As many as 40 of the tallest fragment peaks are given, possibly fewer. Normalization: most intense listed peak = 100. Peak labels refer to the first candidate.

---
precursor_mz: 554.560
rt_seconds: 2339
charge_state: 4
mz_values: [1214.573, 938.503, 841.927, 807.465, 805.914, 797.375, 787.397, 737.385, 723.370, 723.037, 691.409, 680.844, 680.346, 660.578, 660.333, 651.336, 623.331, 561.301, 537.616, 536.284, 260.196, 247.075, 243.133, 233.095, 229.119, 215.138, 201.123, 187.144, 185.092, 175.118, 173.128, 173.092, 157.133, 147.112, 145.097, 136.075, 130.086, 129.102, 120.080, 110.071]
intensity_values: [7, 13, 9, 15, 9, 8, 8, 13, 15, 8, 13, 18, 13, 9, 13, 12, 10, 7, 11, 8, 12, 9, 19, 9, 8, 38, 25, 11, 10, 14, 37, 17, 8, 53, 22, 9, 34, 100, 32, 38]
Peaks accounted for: none
ID: no peptide assigned
Measured neutral mass: 2214.211 Da

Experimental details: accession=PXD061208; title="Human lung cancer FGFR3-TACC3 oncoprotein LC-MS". The material is from Homo sapiens. Experimental condition: strain: A549; material: cell lysate immunoprecipitate; genotype: FGFR3 overexpression; extract: anti-FLAG immunoprecipitation. The proteins underwent trypsin digestion. Instrument = Orbitrap Exploris 480; fragmentation = HCD.